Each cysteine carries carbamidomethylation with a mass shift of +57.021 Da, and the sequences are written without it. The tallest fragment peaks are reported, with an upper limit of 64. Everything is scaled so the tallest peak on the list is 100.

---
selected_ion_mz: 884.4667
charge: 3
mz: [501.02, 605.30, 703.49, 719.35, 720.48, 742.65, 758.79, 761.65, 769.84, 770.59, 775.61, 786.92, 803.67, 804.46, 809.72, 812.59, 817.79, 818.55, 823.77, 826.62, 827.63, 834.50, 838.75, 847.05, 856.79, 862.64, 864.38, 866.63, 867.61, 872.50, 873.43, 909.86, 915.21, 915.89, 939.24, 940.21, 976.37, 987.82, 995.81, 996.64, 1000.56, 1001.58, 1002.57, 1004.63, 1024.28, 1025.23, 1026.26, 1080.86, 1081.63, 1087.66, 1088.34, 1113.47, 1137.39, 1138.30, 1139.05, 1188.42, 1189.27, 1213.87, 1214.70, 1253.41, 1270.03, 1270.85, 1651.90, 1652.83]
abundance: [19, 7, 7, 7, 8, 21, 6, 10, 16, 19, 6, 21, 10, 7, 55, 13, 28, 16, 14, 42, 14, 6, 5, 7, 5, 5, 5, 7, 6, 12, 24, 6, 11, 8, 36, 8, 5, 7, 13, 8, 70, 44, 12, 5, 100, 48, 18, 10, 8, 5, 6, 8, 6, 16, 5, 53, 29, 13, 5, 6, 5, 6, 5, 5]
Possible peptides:
1) IYTNLGLDYDDRVLPSITNEVLK, confident
Modifications: none | Formula: C119H191N29O39 | Monoisotopic mass: 2650.3854 Da | Error: -2.7 ppm | Explained intensity: 54% | Bond coverage: 12 of 22 | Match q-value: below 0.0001
What each peak is:
y9^2: 501.02
b5: 605.30
y6: 703.49
b12^2: 720.48
y13^2: 742.65
b13^2: 769.84
b7: 775.61
b14-H2O^2 or b14-NH3^2: 817.79
b14^2: 826.62
y22^3: 847.05
b8-H2O or y15-H2O^2: 872.50
b8-NH3: 873.43
y16^2: 939.24
y17^2: 995.81
y9: 1000.56
y9 iso1: 1001.58
y18^2: 1024.28
y19^2: 1080.86
y10: 1113.47
y21^2: 1188.42
b22^2: 1253.41
b14: 1651.90
b14 iso1: 1652.83

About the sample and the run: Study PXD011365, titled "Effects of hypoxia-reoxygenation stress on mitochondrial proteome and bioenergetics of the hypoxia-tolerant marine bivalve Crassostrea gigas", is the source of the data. Sampled organism(s): Magallana gigas. Conditions of this sample: material: gill mitochondria; extract: phosphoprotein-enriched mitochondrial proteins. Proteins were proteolysed with trypsin. Expect fragment mass errors of up to 0.5 m/z.